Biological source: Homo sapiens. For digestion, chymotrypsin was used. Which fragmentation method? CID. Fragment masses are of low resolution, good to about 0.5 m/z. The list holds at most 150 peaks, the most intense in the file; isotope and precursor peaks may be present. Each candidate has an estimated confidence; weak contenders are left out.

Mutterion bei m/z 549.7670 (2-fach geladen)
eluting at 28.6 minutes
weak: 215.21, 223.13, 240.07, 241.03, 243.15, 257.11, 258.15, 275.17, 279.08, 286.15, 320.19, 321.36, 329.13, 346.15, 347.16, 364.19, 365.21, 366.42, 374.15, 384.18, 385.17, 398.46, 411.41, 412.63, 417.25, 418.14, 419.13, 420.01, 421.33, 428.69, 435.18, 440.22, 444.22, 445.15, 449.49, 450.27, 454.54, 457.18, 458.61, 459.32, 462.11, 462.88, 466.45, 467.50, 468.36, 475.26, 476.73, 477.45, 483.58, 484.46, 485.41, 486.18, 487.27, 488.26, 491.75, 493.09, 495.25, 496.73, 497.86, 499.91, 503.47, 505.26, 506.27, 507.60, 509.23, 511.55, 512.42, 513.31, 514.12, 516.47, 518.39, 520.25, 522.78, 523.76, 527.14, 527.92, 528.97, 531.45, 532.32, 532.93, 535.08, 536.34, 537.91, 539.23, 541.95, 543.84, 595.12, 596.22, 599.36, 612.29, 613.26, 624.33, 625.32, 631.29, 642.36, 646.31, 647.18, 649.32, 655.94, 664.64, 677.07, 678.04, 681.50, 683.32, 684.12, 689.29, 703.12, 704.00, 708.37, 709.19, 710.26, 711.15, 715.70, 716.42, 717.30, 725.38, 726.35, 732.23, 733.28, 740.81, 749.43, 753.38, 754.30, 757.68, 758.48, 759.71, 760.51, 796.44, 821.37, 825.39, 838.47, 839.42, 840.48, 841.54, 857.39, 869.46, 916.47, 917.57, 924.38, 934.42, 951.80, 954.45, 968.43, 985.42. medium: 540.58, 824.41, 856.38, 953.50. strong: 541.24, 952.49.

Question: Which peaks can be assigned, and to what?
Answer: 952.49 b8, 541.24 precursor-H2O^2+, 856.38 y7, 824.41 b7, 953.50 b8 13C, 243.15 b2, 612.29 y5, 476.73 b8^2+, 839.42 y7-NH3, 624.33 b5, 725.38 y6, 857.39 y7 13C, 753.38 b6, 475.26 y4, 825.39 b7 13C, 215.21 a2, 257.11 y2-H2O, 459.32 a4, 275.17 y2, 487.27 b4, 374.15 b3, 428.69 y7^2+, 625.32 b5 13C, 968.43 y8-NH3, 985.42 y8, 613.26 y5 13C, 840.48 y7-NH3 13C, 488.26 b4 13C, 726.35 y6 13C, 754.30 b6 13C

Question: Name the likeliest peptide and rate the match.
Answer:
* LEMIHEAQQ, 99%

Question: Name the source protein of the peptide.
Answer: Clusterin (CLU, P10909), residues 248 to 256.

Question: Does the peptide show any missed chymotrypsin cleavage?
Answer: missed=1; after L1.

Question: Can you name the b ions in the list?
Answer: b2, b3, b4, b5, b6, b7 and b8.

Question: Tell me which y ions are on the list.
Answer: y2, y4, y5, y6, y7 and y8.